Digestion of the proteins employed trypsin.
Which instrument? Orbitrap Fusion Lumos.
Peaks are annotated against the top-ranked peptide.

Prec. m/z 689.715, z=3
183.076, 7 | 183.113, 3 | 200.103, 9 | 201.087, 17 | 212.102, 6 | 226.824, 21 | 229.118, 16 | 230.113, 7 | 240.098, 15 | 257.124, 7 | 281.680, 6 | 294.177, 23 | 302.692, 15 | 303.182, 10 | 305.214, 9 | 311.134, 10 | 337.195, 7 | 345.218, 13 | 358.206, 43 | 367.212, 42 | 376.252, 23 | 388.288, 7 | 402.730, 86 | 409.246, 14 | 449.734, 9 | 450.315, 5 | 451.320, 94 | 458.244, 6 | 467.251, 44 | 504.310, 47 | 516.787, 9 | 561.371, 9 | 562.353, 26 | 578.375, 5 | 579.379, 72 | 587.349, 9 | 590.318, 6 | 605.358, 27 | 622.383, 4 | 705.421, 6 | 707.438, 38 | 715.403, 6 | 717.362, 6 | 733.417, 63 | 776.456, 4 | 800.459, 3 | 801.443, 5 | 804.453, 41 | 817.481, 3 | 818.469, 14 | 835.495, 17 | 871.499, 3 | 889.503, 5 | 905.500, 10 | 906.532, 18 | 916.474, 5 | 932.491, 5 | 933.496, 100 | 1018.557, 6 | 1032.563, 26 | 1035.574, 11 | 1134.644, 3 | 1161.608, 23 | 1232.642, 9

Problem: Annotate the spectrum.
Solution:
451.320,y1
579.379,y2
707.438,y3
835.495,y4
906.532,y5
1035.574,y6
1134.644,y7
376.252,b1
504.310,b2
605.358,b3
733.417,b4
804.453,b5
933.496,b6
1032.563,b7
1161.608,b8
1232.642,b9
561.371,y2-H2O
562.353,y2-NH3
281.680,y2-NH3++
817.481,y4-H2O
818.469,y4-NH3
889.503,y5-NH3
1018.557,y6-NH3
587.349,b3-H2O
715.403,b4-H2O
916.474,b6-NH3
705.421,a4
776.456,a5
905.500,a6
183.076,internal AE-H2O
200.103,internal QA
201.087,internal AE
212.102,internal QT-H2O
229.118,internal EV
230.113,internal QT
257.124,internal QQ
305.214,cleaved tag

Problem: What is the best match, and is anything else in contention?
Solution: {"(tmtpro)-AQTQAEVEAQQQK(tmtpro)": 0.99}

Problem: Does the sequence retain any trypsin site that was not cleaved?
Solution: None were missed.

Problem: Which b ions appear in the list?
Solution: b1, b2, b3, b4, b5, b6, b7, b8 and b9.